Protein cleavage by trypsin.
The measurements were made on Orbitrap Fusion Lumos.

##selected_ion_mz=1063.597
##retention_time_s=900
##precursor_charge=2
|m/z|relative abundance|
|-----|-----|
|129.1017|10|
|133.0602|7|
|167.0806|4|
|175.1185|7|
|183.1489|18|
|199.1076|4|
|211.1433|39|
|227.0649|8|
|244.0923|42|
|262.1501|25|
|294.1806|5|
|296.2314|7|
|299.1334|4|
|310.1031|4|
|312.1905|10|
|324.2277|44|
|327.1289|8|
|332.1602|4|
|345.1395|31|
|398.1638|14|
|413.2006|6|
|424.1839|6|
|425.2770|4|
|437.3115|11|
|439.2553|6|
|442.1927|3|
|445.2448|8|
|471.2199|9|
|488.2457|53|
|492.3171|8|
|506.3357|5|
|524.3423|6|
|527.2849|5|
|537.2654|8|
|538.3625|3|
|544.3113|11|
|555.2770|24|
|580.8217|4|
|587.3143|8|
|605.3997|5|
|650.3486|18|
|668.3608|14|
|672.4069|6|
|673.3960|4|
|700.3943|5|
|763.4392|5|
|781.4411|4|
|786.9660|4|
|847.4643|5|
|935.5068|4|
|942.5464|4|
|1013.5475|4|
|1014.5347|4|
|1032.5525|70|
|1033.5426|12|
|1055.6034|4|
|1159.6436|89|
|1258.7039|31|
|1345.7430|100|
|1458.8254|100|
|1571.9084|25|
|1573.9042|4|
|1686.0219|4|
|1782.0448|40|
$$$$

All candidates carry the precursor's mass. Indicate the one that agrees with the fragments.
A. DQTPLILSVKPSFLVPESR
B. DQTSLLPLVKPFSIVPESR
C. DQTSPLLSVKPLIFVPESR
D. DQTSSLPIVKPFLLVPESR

A, i.e. DQTPLILSVKPSFLVPESR.

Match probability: 99%
Interpreted peaks:
- 175.1185: y1
- 183.1489: int PL-CO
- 199.1076: int TP
- 211.1433: int PL
- 227.0649: b2-NH3
- 244.0923: b2
- 262.1501: y2
- 294.1806: int TPL-H2O
- 312.1905: int TPL
- 324.2277: int PLI
- 327.1289: b3-H2O
- 332.1602: int PSF
- 345.1395: b3
- 413.2006: int VPES
- 424.1839: b4-H2O
- 425.2770: int TPLI
- 437.3115: int PLIL
- 439.2553: int LVPE
- 442.1927: b4
- 445.2448: int PSFL
- 471.2199: y4-NH3
- 488.2457: y4
- 524.3423: int PLILS
- 527.2849: a5
- 537.2654: b5-H2O
- 544.3113: int PSFLV
- 555.2770: b5
- 587.3143: y5
- 650.3486: b6-H2O
- 668.3608: b6
- 700.3943: y6
- 763.4392: b7-H2O
- 781.4411: b7
- 847.4643: y7
- 1013.5475: y9-H2O
- 1159.6436: y10
- 1258.7039: y11
- 1345.7430: y12
- 1458.8254: y13
- 1571.9084: y14
- 1782.0448: y16